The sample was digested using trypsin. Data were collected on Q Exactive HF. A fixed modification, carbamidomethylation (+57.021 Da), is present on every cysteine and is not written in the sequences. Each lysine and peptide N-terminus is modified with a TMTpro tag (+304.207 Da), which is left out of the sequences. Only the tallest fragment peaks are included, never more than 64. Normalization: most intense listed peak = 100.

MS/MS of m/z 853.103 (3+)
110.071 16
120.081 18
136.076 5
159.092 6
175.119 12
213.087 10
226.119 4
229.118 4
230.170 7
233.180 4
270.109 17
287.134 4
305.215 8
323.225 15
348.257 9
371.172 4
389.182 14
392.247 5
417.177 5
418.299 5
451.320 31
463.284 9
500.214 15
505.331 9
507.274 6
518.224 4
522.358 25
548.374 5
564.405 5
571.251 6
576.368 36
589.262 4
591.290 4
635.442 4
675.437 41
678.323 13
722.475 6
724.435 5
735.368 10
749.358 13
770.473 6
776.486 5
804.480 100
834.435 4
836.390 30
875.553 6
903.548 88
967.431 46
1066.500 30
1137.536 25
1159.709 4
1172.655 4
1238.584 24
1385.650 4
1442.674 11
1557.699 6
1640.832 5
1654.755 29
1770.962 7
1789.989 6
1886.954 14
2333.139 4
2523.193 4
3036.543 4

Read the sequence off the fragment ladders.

From precursor m/z 853.103 and charge 3+, the neutral mass comes to 2556.287 Da.

y fragments, read from the C-terminus, starting with one water and one proton (19.018):
y1 175.119: +156.101 = R
y(n) 591.290: +416.171 = residues not identified by this step
y(n) 678.323: +87.033 = S
y(n) 749.358: +71.035 = A
y(n) 836.390: +87.032 = S
y(n) 967.431: +131.041 = M
y(n) 1066.500: +99.069 = V
y(n) 1137.536: +71.036 = A
y(n) 1238.584: +101.048 = T
y(n) 1385.650: +147.066 = F
y(n) 1442.674: +57.024 = G
y(n) 1557.699: +115.025 = D
y(n) 1654.755: +97.056 = P
MH+ - last y ion: 902.54 = residues not identified by this step

With a proton (1.007) as the starting point, the b ladder from the N-terminus reads:
b1 392.247: +391.240 = S with the terminal +304.21
b2 463.284: +71.037 = A
b3 576.368: +113.084 = L/I
b4 675.437: +99.069 = V
b5 804.480: +129.043 = E
b6 903.548: +99.068 = V
b(n) 1172.655: +269.107 = residues not identified by this step

These singly charged ions give only part of the sequence: SALVEVPDGFTAVMSAS[416.171]R. L stands for leucine or isoleucine, which have the same mass.

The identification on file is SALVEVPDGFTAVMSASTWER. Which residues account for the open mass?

Gap 416.171 -> TWE (416.170)
The whole peptide comes to 2556.285 Da, against 2556.287 measured.

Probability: 99%
Fragment annotation: imm F at 120.081 | imm W at 159.092 | y1 at 175.119 | internal PD at 213.087 | internal VE at 229.118 | internal PDG at 270.109 | y2-NH3 at 287.134 | intact tag at 305.215 | internal AVMS at 389.182 | b1 at 392.247 | internal TWE at 417.177 | b2 at 463.284 | internal PDGFT at 518.224 | a3 at 548.374 | b3 at 576.368 | internal PDGFTA at 589.262 | y4 at 591.290 | b4 at 675.437 | y5 at 678.323 | y6 at 749.358 | a5 at 776.486 | b5 at 804.480 | y7 at 836.390 | a6 at 875.553 | b6 at 903.548 | y8 at 967.431 | y9 at 1066.500 | y10 at 1137.536 | b9 at 1172.655 | y11 at 1238.584 | y12 at 1385.650 | y13 at 1442.674 | y14 at 1557.699 | y15 at 1654.755